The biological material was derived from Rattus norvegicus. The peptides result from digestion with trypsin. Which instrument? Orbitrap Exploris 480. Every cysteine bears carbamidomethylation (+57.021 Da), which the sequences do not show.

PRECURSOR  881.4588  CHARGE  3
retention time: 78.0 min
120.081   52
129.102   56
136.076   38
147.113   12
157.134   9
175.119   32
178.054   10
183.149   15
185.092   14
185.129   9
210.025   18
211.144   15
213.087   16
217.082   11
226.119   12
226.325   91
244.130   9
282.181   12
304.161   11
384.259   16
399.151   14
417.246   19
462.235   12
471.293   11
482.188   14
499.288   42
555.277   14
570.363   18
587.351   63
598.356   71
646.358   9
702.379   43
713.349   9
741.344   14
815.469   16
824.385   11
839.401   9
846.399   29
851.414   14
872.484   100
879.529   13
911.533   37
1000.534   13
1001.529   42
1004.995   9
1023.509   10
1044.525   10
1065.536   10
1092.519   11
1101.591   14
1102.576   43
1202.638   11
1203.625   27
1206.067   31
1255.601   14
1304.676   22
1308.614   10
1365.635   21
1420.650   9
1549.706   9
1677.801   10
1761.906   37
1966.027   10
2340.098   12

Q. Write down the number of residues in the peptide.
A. Residue count: 26.

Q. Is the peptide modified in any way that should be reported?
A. Yes, report deamidation on Q18.

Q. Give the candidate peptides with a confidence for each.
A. {"VDKGVVPLAGTDGETTTQ[Deamidated]GLDGLLER": "95%"}

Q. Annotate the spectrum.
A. y8+ = 872.484, b6+ = 598.356, y5+ = 587.351, y6+ = 702.379, y10+ = 1102.576, y9+ = 1001.529, b5+ = 499.288, y1+ = 175.119, y11+ = 1203.625, y12+ = 1304.676, y3+ = 417.246, a6+ = 570.363, internal KGVV = 384.259, y7+ = 815.469, internal PLAGTD = 555.277, b9+ = 879.529, internal PLA = 282.181, a5+ = 471.293, y2+ = 304.161

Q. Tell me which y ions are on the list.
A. y1, y2, y3, y5, y6, y7, y8, y9, y10, y11 and y12.

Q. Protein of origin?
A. Fructose-bisphosphate aldolase C (Aldoc, P09117), residues 109 to 134.

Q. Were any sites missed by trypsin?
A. Missed sites: 1, after K3.